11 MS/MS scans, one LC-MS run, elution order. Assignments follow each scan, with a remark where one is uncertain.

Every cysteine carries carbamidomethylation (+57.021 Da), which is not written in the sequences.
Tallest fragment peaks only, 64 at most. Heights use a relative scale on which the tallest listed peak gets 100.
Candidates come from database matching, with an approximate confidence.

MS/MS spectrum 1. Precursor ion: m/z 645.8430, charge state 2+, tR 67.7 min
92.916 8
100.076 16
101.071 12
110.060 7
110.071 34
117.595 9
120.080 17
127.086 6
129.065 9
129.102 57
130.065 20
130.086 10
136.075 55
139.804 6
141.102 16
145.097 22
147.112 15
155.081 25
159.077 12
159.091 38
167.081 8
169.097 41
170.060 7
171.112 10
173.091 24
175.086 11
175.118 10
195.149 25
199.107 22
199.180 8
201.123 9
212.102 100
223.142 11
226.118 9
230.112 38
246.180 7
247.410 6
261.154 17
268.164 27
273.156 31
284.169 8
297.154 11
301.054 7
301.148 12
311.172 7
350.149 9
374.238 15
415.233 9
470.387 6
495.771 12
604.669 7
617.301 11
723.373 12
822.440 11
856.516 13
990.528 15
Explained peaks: 147.11 y1, 261.15 y2, 374.24 y3, 723.37 y5, 822.44 y6, 990.53 y8, 495.77 y8 2+, 173.09 b2, 230.11 b3, 301.15 b4, 129.10 y1-H2O, 130.09 y1-NH3, 155.08 b2-H2O, 212.10 b3-H2O, 145.10 a2, 273.16 a4, 226.12 int. GAP, 268.16 int. PAV, 297.15 int. GAPA, 415.23 int. PAVF, 617.30 int. PAVFW(ox), 120.08 immonium F, 159.09 immonium W
Ranking:
1. ATGAPAVFW(ox)LNK (confidence 0.75)

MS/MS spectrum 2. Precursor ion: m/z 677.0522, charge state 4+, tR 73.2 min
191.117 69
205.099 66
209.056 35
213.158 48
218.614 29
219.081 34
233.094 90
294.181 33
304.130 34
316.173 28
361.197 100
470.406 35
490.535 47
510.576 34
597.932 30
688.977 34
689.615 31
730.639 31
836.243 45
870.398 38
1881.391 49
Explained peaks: 361.20 y2, 205.10 y4 3+, 233.09 b2, 304.13 b3
Ranking:
1. TMALM(ox)GQ(deam)MAMTGHTAITAAGEHDWR (confidence 0.15)
2. TMALM(ox)GQMAMTGHTAITAAGEHDWR as its M+1 isotope (confidence 0.15)
3. TMALMGQMAM(ox)TGHTAITAAGEHDWR as its M+1 isotope (confidence 0.15)
4. TMALMGQM(ox)AMTGHTAITAAGEHDWR as its M+1 isotope (confidence 0.15)

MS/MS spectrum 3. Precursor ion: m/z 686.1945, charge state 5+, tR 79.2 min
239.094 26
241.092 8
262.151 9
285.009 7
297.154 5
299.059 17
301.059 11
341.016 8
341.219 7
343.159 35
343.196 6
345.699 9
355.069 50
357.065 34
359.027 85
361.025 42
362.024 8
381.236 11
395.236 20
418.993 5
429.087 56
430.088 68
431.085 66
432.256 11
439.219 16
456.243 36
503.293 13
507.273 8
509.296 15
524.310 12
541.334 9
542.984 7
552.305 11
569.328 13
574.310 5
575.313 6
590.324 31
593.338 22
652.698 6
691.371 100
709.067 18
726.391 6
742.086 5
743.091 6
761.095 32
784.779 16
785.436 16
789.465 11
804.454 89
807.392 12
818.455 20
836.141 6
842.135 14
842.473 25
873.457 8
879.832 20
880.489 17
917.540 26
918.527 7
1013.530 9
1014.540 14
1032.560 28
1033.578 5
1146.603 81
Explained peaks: 509.30 y8 2+, 542.98 y13 3+, 709.07 y19 3+, 742.09 y20 3+, 761.10 y21 3+, 784.78 y22 3+, 818.46 y23 3+, 842.14 y24 3+, 593.34 b6, 345.70 b7 2+, 789.47 b8, 395.24 b8 2+, 652.70 b21 3+, 879.83 b27 3+, 842.47 y24 3+ 13C
Ranking:
1. APKPAQPVLATAGVAVAAADRPLKDLDRPTFLR as its M+1 isotope (confidence 0.80)

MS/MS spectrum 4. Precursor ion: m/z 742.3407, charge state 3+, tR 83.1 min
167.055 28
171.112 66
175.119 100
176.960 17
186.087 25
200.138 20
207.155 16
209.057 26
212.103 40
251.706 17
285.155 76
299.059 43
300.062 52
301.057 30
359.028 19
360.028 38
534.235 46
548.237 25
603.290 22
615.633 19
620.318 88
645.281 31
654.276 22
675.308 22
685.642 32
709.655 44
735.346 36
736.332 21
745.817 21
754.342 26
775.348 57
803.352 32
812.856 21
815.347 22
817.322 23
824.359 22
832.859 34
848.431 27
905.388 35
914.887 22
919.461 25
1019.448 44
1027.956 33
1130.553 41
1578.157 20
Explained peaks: 175.12 y1, 620.32 y5, 735.35 y6, 848.43 y7, 919.46 y8, 1130.55 y10, 832.86 y14 2+, 1027.96 y17 2+, 685.64 y17 3+, 171.11 b2, 285.16 b3, 548.24 b9 2+, 803.35 b14 2+, 603.29 y5-NH3, 824.36 y14-NH3 2+, 905.39 y15-H2O 2+, 1019.45 y17-NH3 2+, 645.28 b11-NH3 2+, 736.33 precursor-H2O 3+, 186.09 int. AN, 212.10 int. PN
Ranking:
1. VANLYDMIHPNALDNMTVR with a calcium ion in place of two protons (+37.947 Da) (unlocalised) (confidence 0.90)

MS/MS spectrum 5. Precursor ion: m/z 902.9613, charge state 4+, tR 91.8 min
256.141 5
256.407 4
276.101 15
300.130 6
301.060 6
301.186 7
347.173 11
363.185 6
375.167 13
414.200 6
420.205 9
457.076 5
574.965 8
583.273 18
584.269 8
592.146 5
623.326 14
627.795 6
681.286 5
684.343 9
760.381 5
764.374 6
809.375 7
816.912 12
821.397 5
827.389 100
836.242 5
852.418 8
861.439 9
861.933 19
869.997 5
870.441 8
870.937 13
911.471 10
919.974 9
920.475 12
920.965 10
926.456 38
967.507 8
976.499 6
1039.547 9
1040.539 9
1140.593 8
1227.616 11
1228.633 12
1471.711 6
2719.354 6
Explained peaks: 363.19 y3, 420.21 y4, 583.27 y5, 827.39 y7, 414.20 y7 2+, 926.46 y8, 1039.55 y9, 1140.59 y10, 1227.62 y11, 276.10 b3, 375.17 b4, 627.80 b14 2+, 684.34 b15 2+, 870.44 b19 2+, 919.97 b20 2+, 976.50 b21 2+, 809.38 y7-H2O, 861.44 b19-H2O 2+, 861.93 b19-NH3 2+, 911.47 b20-NH3 2+, 967.51 b21-H2O 2+, 347.17 a4, 300.13 int. GGQG, 681.29 int. PFYGSE, 870.94 b19 2+ 13C, 920.48 b20 2+ 13C
Ranking:
1. M(ox)AGVGGQGVVTGSHILSTAVINAGGESTIVPFYGSEK as its M+2 isotope (confidence 0.85)
Elemental formula: C157H252N42O53S

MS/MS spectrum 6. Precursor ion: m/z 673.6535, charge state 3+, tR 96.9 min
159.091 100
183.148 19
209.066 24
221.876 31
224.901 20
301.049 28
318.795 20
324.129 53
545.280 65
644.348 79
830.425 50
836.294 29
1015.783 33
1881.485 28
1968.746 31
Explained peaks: 545.28 y4, 644.35 y5, 830.43 y6, 324.13 b3, 159.09 immonium W
Ranking:
1. ADHIVNDFFEWVQQNR as its M+1 isotope (confidence 0.90)
Elemental formula: C91H128N26O27

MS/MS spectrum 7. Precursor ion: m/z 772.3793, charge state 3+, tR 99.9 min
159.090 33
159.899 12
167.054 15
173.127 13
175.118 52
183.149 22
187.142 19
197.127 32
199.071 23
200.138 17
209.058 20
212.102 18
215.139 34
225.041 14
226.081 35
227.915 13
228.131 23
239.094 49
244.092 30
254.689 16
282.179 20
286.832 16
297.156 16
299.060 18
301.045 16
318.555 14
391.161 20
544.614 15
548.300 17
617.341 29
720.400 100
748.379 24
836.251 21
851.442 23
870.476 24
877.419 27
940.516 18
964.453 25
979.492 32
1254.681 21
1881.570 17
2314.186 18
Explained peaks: 175.12 y1, 720.40 y6, 851.44 y7, 979.49 y8, 617.34 b5, 748.38 b6, 877.42 b7, 964.45 b8
Ranking:
1. RM(ox)VTLMESIEEQMPTSLFR as its M+1 isotope (confidence 0.85)
Elemental formula: C98H164N26O32S3

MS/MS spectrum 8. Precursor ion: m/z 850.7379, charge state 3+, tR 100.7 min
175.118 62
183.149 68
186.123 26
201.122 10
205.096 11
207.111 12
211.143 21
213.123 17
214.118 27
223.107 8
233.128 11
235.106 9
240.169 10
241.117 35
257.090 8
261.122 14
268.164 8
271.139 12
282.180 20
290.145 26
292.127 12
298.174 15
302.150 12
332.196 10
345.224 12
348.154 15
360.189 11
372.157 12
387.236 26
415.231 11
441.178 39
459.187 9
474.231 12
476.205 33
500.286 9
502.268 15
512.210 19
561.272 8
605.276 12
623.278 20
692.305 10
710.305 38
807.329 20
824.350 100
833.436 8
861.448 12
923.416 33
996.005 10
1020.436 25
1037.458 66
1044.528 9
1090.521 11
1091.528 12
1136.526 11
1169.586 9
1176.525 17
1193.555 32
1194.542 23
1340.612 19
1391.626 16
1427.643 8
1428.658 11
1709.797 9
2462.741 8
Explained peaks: 175.12 y1, 290.15 y2, 476.21 y4, 623.28 y5, 710.31 y6, 824.35 y7, 923.42 y8, 1037.46 y9, 1136.53 y10, 1193.56 y11, 1340.61 y12, 1427.64 y13, 205.10 b2, 302.15 b3, 415.23 b4, 502.27 b5, 861.45 b8, 459.19 y4-NH3, 692.31 y6-H2O, 807.33 y7-NH3, 1020.44 y9-NH3, 1176.53 y11-NH3, 387.24 a4, 183.15 int. PI-CO, 186.12 int. VN-CO, 201.12 int. IS, 207.11 int. SF-CO, 211.14 int. PI, 214.12 int. VN, 233.13 int. PY-CO, 235.11 int. SF, 261.12 int. PY, 268.16 int. GPI, 271.14 int. GVN, 292.13 int. SFG, 298.17 int. PIS, 348.15 int. SPY, 360.19 int. PYV, 474.23 int. PYVN, 1428.66 y13 13C
Ranking:
1. FGPISPYVNM(ox)SFGVNVNSFGEDR as its M+1 isotope (confidence 0.85)
Elemental formula: C114H165N29O36S

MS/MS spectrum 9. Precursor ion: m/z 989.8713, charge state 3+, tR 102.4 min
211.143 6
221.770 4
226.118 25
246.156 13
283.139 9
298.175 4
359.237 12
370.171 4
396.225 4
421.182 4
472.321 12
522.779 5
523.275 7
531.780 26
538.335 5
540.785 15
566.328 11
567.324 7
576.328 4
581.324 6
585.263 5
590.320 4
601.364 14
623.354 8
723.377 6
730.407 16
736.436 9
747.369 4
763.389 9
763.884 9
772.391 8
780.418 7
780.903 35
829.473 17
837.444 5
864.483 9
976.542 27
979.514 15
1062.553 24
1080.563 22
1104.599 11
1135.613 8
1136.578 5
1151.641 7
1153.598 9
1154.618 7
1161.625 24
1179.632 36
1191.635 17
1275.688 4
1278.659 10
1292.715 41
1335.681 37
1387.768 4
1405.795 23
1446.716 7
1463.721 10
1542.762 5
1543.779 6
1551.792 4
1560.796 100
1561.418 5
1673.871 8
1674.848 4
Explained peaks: 246.16 y2, 359.24 y3, 472.32 y4, 601.36 y5, 730.41 y6, 829.47 y7, 976.54 y8, 1104.60 y9, 1191.64 y10, 1278.66 y11, 1335.68 y12, 1560.80 y14, 780.90 y14 2+, 1673.87 y15, 837.44 y15 2+, 566.33 b5, 623.35 b6, 736.44 b7, 864.48 b8, 979.51 b9, 1080.56 b10, 540.79 b10 2+, 1179.63 b11, 590.32 b11 2+, 1292.72 b12, 1405.80 b13, 1446.72 y13-NH3, 723.38 y13-H2O 2+, 1543.78 y14-NH3, 772.39 y14-NH3 2+, 298.18 b3-H2O, 1062.55 b10-H2O, 531.78 b10-H2O 2+, 1161.63 b11-H2O, 1275.69 b12-NH3, 538.34 a5, 1151.64 a11, 211.14 int. LP, 226.12 int. PQ, 283.14 int. PQG, 370.17 int. PQGS, 396.23 int. LPQG, 585.26 int. PQGSSQ
Ranking:
1. TTILHGLQDTVILPQGSSQFVEELLAR as its M+2 isotope (confidence 0.99)
Elemental formula: C132H217N35O42

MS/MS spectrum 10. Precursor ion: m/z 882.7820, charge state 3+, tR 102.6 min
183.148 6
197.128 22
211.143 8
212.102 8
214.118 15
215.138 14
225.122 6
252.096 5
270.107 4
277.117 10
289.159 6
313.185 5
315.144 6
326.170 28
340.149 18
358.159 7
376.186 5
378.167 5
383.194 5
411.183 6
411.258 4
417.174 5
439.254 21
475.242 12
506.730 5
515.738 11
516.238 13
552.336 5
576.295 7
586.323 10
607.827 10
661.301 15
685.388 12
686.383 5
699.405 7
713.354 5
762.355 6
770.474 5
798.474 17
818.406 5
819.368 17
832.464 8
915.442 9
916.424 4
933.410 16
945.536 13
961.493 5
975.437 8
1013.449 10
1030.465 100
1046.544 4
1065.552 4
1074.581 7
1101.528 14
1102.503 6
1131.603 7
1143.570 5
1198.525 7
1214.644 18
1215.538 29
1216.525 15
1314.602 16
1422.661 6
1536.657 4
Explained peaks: 289.16 y2, 475.24 y3, 661.30 y5, 762.36 y6, 819.37 y7, 933.41 y8, 1030.47 y9, 515.74 y9 2+, 1215.54 y11, 1314.60 y12, 211.14 b2, 439.25 b4, 552.34 b5, 699.41 b6, 798.47 b7, 945.54 b8, 1074.58 b9, 1131.60 b10, 1013.45 y9-NH3, 506.73 y9-H2O 2+, 1198.53 y11-NH3, 915.44 y17-H2O 2+, 1214.64 b11-H2O, 183.15 a2, 411.26 a4, 770.47 a7, 212.10 int. PN, 214.12 int. VN, 277.12 int. FE, 313.19 int. VVN, 326.17 int. PLD, 376.19 int. DIF, 586.32 int. PLDIF, 685.39 int. PLDIFV, 516.24 y9 2+ 13C
Ranking:
1. IPLDIFVFEGTVVNAPNGTGEWNR as its M+1 isotope (confidence 0.99)
Elemental formula: C121H181N31O36

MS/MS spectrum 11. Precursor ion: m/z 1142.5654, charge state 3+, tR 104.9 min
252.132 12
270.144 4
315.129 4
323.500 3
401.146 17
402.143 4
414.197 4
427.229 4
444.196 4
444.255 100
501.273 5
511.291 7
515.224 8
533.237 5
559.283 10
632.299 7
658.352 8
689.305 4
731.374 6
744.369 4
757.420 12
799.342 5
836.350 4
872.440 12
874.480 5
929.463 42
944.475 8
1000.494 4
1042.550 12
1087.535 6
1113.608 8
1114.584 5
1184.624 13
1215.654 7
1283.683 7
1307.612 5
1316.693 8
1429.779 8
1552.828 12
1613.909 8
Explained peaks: 444.26 y4, 559.28 y5, 658.35 y6, 757.42 y7, 872.44 y8, 929.46 y9, 1042.55 y10, 1113.61 y11, 1184.62 y12, 1283.68 y13, 1552.83 y16, 315.13 b3, 533.24 b5, 632.30 b6, 731.37 b7, 944.48 b9, 1307.61 b12, 427.23 y4-NH3, 444.20 b4-H2O, 515.22 b5-H2O, 252.13 int. PAT-H2O, 270.14 int. PAT, 414.20 int. NVEA
Ranking:
1. EGQFAVVNVEAYPGM(ox)DFPATVAAIGDVVDPATR as its M+3 isotope (confidence 0.85)
2. EGQFAVVNVEAYP(ox)GMDFPATVAAIGDVVDPATR as its M+3 isotope (confidence 0.05)
Same sequence; the site is what is uncertain.
Elemental formula: C152H232N38O50S

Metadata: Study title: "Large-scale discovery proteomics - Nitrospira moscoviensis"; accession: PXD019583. This one is from Nitrospira moscoviensis. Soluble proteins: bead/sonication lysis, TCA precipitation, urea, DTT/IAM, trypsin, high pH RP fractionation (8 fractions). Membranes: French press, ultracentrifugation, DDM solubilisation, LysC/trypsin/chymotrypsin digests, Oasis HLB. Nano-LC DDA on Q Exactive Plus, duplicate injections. Recorded for this sample: run type: fraction series; strain: M-1; genome: NZ_CP011801.1; material: cells; medium: NOB mineral salts medium with nitrite; setting: membrane bioreactor, steady state; extract: soluble protein fraction, high pH reversed-phase fractionated; fraction: high pH fraction 7. Peptides were generated by digestion with trypsin.